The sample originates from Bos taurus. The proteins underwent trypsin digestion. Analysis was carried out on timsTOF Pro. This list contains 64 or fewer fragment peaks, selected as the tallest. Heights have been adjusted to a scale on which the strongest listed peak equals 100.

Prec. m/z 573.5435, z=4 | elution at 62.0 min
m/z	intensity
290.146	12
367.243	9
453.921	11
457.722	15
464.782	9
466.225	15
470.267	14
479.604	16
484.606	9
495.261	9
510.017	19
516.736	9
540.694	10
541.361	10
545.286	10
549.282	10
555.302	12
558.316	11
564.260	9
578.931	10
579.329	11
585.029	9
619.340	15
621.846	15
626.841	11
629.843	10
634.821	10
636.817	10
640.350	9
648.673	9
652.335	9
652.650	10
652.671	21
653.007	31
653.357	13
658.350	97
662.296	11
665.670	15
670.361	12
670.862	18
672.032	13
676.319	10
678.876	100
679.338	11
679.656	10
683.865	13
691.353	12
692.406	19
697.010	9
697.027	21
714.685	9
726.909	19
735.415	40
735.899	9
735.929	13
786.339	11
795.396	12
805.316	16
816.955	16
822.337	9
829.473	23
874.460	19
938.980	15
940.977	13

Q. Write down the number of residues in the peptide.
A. 19 amino acid residues.

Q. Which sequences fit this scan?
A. GFNPQDYLNVTNVHLFKER (high)

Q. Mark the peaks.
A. y4 = 579.329 | y10(2+) = 621.846 | y16(3+) = 658.350 | y11-NH3(2+) = 670.361 | y11-NH3(2+) iso1 = 670.862 | y11(2+) = 678.876 | y5 = 692.406 | y12-NH3(2+) = 726.909 | y12(2+) = 735.415 | b7-NH3 = 805.316 | y13(2+) = 816.955 | b7 = 822.337 | y6 = 829.473 | y14(2+) = 874.460

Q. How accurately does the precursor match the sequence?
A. The calculated m/z comes out at 573.5446, for an error of -2.0 ppm.

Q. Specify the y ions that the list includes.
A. y4, y5, y6, y10, y11, y12, y13, y14 and y16.